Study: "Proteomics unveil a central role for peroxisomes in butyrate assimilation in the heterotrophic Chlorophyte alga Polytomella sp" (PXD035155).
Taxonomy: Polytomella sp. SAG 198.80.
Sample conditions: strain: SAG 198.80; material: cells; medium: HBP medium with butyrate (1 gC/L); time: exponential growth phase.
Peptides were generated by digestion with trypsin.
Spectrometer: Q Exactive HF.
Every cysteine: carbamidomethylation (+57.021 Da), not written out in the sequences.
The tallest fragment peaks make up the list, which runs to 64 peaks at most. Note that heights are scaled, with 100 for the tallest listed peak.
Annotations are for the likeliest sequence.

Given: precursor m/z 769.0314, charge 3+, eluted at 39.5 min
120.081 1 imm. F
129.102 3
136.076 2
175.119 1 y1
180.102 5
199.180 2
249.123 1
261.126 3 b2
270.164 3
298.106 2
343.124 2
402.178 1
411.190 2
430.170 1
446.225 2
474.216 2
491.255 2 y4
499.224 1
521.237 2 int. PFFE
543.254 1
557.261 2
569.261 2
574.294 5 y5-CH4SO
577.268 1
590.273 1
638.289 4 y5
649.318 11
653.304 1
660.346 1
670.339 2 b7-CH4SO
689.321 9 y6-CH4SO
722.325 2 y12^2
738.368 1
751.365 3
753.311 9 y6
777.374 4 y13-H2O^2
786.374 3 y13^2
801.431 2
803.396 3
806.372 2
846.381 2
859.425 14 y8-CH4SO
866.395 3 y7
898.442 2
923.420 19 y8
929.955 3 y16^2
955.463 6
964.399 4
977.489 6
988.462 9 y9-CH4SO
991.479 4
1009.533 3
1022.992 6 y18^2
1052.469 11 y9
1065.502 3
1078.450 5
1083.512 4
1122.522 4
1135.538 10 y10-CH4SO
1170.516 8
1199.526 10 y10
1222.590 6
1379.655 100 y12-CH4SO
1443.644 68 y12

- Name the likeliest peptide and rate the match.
  IM[Oxidation]ADSSLKPFFEGIDM[Oxidation]STQR
Confidence in the match: 99%

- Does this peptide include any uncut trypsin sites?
  It has none.

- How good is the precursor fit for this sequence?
  The mass error is -1.8 ppm, as the calculated m/z is 769.0328.

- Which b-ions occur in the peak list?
  b2.

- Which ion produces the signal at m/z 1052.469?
  m/z 1052.469 is labelled y9, which refers to the last 9 residues (EGIDMSTQR), charge 1+.